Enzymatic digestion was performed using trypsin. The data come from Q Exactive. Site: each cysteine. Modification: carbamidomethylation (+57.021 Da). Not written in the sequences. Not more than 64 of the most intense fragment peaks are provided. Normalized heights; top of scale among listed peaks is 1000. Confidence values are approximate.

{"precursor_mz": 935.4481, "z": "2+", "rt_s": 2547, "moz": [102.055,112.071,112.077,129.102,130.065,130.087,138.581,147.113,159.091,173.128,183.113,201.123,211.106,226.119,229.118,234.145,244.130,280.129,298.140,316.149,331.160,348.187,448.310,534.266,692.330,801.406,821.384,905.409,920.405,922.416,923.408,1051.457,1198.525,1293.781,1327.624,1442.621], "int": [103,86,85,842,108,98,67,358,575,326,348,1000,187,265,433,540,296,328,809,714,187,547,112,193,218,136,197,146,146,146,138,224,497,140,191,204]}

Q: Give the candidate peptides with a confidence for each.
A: EVSIDKFETEGTWNSK
Confidence in the match: 0.99

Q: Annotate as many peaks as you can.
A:
102.055	a1
129.102	y1-H2O
130.087	y1-NH3
147.113	y1
159.091	immonium W
201.123	a2
211.106	b2-H2O
229.118	b2
234.145	y2
244.130	DK internal
298.140	b3-H2O
316.149	b3
331.160	y3-NH3
348.187	y3
534.266	y4
692.330	y6
801.406	b7-H2O
821.384	y7
905.409	y8-NH3
922.416	y8
1051.457	y9
1198.525	y10

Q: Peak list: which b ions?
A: b2 and b3.